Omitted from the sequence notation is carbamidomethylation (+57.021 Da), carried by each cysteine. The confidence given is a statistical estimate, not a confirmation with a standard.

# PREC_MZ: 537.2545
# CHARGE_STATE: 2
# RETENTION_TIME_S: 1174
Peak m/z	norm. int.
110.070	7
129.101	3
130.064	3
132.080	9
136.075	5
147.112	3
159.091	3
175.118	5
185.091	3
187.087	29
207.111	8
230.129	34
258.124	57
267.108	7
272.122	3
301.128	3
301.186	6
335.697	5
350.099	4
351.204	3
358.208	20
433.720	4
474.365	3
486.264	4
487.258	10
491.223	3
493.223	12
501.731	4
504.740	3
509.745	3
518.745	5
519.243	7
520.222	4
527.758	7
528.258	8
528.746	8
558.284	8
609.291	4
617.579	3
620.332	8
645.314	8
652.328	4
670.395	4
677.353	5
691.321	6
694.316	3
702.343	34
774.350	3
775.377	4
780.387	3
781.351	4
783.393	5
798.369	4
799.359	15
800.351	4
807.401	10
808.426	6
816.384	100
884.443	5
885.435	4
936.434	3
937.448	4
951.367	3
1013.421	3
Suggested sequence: AWNGSAEGPGK (prob. 0.99)
Modified residues: none
Precursor mass error: +0.6 ppm
Share of listed intensity explained: 60%
Residues whose order the peaks leave open: P9-G10
Fragment annotation:
129.101,y1-H2O
147.112,y1
159.091,immonium W
230.129,a2
258.124,b2
301.128,int(WN)
301.186,y3
358.208,y4
487.258,y5
493.223,y10-NH3++
501.731,y10++
528.258,prec-H2O++
528.746,prec-NH3++
558.284,y6
645.314,y7
702.343,y8
798.369,y9-H2O
799.359,y9-NH3
816.384,y9

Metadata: Sample conditions: run type: standard. The fragments were produced by HCD. Source: synthetic peptides.